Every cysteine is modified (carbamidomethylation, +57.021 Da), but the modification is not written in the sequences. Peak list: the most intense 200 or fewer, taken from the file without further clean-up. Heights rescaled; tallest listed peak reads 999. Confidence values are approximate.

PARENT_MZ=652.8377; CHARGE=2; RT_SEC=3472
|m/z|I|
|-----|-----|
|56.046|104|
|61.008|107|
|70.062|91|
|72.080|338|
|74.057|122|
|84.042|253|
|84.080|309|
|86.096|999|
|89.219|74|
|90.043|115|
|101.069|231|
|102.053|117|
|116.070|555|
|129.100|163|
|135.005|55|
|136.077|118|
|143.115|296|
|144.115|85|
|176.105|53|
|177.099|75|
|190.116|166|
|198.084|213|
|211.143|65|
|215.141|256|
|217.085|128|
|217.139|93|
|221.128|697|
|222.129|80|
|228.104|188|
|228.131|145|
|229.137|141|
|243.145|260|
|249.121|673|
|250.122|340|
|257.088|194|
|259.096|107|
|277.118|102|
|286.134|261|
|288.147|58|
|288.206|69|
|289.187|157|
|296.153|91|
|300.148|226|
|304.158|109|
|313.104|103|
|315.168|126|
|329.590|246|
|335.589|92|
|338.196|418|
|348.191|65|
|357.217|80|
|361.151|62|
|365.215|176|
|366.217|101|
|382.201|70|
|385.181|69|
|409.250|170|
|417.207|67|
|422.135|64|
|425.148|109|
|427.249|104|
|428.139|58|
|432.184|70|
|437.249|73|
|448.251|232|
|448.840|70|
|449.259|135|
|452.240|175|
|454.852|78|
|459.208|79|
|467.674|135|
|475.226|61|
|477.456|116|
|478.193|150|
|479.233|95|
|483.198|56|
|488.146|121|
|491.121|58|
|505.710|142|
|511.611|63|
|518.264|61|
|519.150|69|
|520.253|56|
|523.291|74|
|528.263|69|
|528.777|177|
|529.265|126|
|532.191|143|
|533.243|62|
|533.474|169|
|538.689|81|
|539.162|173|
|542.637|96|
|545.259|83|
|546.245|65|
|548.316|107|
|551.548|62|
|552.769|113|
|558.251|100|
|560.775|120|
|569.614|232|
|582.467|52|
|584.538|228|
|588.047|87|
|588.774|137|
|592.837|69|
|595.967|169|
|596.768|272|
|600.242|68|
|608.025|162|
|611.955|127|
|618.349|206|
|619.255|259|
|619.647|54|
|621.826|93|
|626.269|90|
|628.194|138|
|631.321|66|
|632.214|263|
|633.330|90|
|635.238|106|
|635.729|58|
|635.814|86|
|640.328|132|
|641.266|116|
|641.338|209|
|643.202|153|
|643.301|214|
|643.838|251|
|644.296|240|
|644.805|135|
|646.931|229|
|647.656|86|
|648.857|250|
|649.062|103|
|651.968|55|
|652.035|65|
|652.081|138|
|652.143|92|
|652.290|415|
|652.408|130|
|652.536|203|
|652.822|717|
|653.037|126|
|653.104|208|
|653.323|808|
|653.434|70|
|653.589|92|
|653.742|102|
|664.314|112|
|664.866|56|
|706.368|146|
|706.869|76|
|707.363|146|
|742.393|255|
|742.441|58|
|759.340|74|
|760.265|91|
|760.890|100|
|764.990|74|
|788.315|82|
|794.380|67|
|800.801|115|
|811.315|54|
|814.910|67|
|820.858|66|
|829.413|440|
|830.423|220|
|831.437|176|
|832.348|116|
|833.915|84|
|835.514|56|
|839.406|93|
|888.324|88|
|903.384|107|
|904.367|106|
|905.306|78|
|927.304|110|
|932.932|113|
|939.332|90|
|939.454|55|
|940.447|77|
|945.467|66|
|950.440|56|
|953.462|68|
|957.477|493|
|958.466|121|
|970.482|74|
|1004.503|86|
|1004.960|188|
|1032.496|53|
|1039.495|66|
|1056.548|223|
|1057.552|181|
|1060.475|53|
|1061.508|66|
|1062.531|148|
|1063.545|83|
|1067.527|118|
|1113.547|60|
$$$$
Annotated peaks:
mz,ion
437.249,y3 +VYR
641.338,y5 +GF
742.393,y6 +T
829.413,y7 +S
957.477,y8 +Q
479.233,y8²⁺
1056.548,y9 +V
528.777,y9²⁺
249.121,b2 +TF
348.191,b3 +V
939.454,y8-H2O
940.447,y8-NH3
520.253,y9-NH3²⁺
546.245,b5-NH3
221.128,a2
643.838,prec-H2O²⁺
72.080,imm(V)
136.077,imm(Y)
222.129,a2 13C
830.423,y7 13C
1057.552,y9 13C
Sequence: TFVQSTGFVYR 99%
PTMs: none; Elemental formula: C61H89N15O17; Monoisotopic mass: 1303.6561 Da; Mass error: +3.6 ppm; Backbone bonds with an ion: 6 of 10; Protein's organism: Haloferax mediterranei; Neutral mass: 1303.661 Da; Specificity: one end was not made by the enzyme; Residues whose order the peaks leave open: T1-F2, G7-F8, V9-R11

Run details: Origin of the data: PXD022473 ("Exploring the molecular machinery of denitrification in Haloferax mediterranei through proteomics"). The analysed material came from Haloferax mediterranei ATCC 33500. The study characterises the membrane proteome of the haloarchaeon Haloferax mediterranei grown anaerobically with nitrate (denitrifying conditions). Membranes were solubilised with Triton X-100 into micelles, which were enriched for denitrification enzymes by two anion-exchange chromatography steps, and the crude extract and eluates were analysed by LC-MS/MS. The sample: strain: R-4 (ATCC 33500); material: membrane fraction (detergent micelles); genotype: wild type; treatment: anaerobic with 50 mM nitrate (denitrifying); time: 6 days anaerobic incubation; medium: 20% salt water with 0.5% yeast extract; extract: Triton X-100 solubilised membrane proteins; method: reversed-phase peptide LC, positive ESI QTOF, Auto MS/MS. Protease: trypsin. Peptide fragmentation: CID.